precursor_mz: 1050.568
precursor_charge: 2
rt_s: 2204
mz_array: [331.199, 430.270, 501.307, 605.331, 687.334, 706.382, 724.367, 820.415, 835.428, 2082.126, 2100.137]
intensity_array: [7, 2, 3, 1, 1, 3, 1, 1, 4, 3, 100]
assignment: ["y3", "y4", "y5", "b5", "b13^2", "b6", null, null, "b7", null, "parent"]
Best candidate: ITFKDTEQAAGNPLIAVPSK - 0.90
Molecular formula: C94H154N24O30
Theoretical neutral mass: 2099.1263 Da
Explained intensity: 96%
Bond coverage: 7 of 19
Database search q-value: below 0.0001
Source protein: Uncharacterized protein (BruAb1_1666, Q57BJ9)
Position in protein: 383-402
Organism: Brucella abortus
Order not shown by the fragments: I1-D5, Q8-P13, P18-K20

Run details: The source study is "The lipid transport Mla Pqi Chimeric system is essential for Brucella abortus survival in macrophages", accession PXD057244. Organism(s): Brucella abortus. The sample: material: cell lysate; extract: Strep-tag affinity pull-down of MpcA (MagStrep XT beads). The digesting enzyme was trypsin. Run on timsTOF Pro.